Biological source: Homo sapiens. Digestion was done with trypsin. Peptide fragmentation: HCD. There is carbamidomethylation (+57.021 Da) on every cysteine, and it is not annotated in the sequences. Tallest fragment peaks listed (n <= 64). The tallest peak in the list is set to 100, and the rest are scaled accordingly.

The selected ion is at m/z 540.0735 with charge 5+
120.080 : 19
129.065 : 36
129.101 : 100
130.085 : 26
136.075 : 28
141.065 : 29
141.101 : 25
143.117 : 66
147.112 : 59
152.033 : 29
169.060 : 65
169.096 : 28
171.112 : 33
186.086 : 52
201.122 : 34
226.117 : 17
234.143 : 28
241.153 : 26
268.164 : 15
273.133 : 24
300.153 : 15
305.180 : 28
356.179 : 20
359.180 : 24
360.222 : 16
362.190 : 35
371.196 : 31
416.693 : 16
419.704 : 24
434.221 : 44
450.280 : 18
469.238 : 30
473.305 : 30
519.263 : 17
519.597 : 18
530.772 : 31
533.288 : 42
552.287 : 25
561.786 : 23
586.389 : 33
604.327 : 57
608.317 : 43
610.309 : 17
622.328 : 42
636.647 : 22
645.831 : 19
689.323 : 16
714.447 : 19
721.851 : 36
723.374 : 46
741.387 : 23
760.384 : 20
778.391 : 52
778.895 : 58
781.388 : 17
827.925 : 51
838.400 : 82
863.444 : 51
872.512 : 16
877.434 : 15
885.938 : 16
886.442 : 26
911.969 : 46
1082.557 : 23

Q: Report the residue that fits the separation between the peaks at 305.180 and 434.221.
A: The distance between the peaks is 129.041, which fits the residue mass of glutamate (E), 129.043.

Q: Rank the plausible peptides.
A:
* GQGIM(+15.99)NKEPAVIGRPDFEHAVEASK (prob. 0.99)

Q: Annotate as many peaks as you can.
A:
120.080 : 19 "F immonium"
129.065 : 36 "unknown"
129.101 : 100 "y1-H2O"
130.085 : 26 "y1-NH3"
136.075 : 28 "unknown"
141.065 : 29 "unknown"
141.101 : 25 "int. PA-CO"
143.117 : 66 "int. GI-CO"
147.112 : 59 "y1"
152.033 : 29 "unknown"
169.060 : 65 "b2-NH3"
169.096 : 28 "int. PA"
171.112 : 33 "int. GI"
186.086 : 52 "b2"
201.122 : 34 "unknown"
226.117 : 17 "unknown"
234.143 : 28 "y2"
241.153 : 26 "unknown"
268.164 : 15 "int. PAV"
273.133 : 24 "unknown"
300.153 : 15 "int. AVE"
305.180 : 28 "y3"
356.179 : 20 "unknown"
359.180 : 24 "unknown"
360.222 : 16 "unknown"
362.190 : 35 "y7-H2O++"
371.196 : 31 "y7++"
416.693 : 16 "unknown"
419.704 : 24 "unknown"
434.221 : 44 "y4"
450.280 : 18 "unknown"
469.238 : 30 "int. NKEP"
473.305 : 30 "unknown"
519.263 : 17 "y14+++"
519.597 : 18 "y14+++ isotope"
530.772 : 31 "unknown"
533.288 : 42 "y5"
552.287 : 25 "y15+++"
561.786 : 23 "unknown"
586.389 : 33 "unknown"
604.327 : 57 "y6"
608.317 : 43 "y17+++"
610.309 : 17 "unknown"
622.328 : 42 "unknown"
636.647 : 22 "unknown"
645.831 : 19 "unknown"
689.323 : 16 "unknown"
714.447 : 19 "unknown"
721.851 : 36 "y13++"
723.374 : 46 "y7-H2O"
741.387 : 23 "y7"
760.384 : 20 "unknown"
778.391 : 52 "y14++"
778.895 : 58 "y14++ isotope"
781.388 : 17 "unknown"
827.925 : 51 "y15++"
838.400 : 82 "unknown"
863.444 : 51 "y16++"
872.512 : 16 "unknown"
877.434 : 15 "unknown"
885.938 : 16 "unknown"
886.442 : 26 "unknown"
911.969 : 46 "y17++"
1082.557 : 23 "unknown"

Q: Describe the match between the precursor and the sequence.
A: The theoretical value, m/z 540.0750, yields a relative error of -2.8 ppm.

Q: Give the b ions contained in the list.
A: b2.

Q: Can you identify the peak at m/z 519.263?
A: At m/z 519.263 the ion is y14+++, which denotes the last 14 residues (IGRPDFEHAVEASK), charge 3+.